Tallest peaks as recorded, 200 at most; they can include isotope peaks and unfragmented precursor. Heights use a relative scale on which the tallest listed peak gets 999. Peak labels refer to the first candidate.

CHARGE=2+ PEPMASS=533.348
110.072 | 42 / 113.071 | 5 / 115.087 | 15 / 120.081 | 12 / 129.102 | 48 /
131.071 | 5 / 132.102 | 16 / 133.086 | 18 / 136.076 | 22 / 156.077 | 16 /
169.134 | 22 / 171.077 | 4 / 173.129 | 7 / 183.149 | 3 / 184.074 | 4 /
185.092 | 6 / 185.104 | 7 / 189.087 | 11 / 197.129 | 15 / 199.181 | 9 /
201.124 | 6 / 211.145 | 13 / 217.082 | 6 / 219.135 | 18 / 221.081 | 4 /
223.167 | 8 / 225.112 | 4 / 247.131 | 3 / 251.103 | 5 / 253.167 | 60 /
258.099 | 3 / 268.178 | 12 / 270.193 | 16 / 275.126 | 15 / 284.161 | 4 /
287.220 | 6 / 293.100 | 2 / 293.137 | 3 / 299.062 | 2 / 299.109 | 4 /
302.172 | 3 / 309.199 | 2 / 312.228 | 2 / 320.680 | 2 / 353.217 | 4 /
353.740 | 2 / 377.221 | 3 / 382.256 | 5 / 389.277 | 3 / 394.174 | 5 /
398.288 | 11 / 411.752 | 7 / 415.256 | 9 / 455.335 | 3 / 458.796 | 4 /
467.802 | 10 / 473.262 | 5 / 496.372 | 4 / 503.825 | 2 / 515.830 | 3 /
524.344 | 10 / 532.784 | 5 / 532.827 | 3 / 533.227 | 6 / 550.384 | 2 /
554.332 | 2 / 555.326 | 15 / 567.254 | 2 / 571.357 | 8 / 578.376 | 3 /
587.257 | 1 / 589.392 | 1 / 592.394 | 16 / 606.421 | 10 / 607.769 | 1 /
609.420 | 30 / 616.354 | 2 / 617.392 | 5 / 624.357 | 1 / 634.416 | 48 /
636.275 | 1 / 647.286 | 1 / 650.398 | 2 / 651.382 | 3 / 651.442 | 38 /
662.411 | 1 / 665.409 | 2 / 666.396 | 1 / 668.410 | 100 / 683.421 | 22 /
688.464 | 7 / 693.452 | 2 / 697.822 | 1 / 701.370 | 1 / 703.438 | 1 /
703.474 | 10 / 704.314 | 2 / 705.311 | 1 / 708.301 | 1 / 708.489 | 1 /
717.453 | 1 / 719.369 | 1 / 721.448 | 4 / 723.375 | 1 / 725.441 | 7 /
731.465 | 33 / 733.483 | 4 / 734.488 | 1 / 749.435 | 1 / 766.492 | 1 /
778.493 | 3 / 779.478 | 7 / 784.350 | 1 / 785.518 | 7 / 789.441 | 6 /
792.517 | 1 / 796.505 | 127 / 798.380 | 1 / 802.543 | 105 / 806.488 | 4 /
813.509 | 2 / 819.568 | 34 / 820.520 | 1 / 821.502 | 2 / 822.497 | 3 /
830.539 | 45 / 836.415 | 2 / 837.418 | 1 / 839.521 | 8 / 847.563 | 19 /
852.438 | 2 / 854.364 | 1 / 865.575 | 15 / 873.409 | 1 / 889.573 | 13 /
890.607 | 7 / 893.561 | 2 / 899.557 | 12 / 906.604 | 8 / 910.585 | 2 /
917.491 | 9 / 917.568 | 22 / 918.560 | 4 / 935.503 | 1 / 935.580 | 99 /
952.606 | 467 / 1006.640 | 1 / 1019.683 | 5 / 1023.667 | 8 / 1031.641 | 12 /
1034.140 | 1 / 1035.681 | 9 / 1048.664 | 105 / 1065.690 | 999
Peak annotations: y(1) +L = 132.102 | y(2) +S = 219.135 | y(4) +PV = 415.256 | y(5) +R = 571.357 | y(6) +P = 668.410 | y(7) +K = 796.505 | y(8) +R = 952.606 | b(2) +LR = 270.193 | b(3) +K = 398.288 | b(5) +PR = 651.442 | b(7) +PV = 847.563 | b(8)²⁺ +S = 467.802 | y(2)-H2O = 201.124 | y(5)-NH3 = 554.332 | y(6)-H2O = 650.398 | y(6)-NH3 = 651.382 | y(7)-H2O = 778.493 | y(7)-NH3 = 779.478 | y(8)-NH3 = 935.580 | b(2)-NH3 = 253.167 | b(5)-NH3 = 634.416 | b(6)-NH3 = 731.465 | b(7)-NH3 = 830.539 | b(8)-NH3 = 917.568 | b(8)-H2O²⁺ = 458.796 | a(7) = 819.568 | p-H2O²⁺ = 524.344 | p = 1065.690 | int. PV-CO = 169.134 | int. PV = 197.129 | int. PVS = 284.161 | int. RKP = 382.256
Best match: LRKPRPVSL (prob. 99%)
Mods: none | Molecular formula: C48H88N16O11 | Intensity explained: 71% | Cleavages seen: 7 of 8 | Protein: General transcription factor 3C polypeptide 1 (GTF3C1, Q12789) | Location: 2052-2060 | Measured neutral mass: 1064.681 Da | Residues the ladder does not order: P6-V7

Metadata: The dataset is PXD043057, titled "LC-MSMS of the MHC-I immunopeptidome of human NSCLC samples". Organism: Homo sapiens. Sample conditions: material: lung tumor tissue; clinical group: non-small cell lung carcinoma; extract: MHC class I immunoprecipitation (W6/32), eluted peptides. The samples were not digested with a protease. Measurements were performed with orbitrap as the instrument.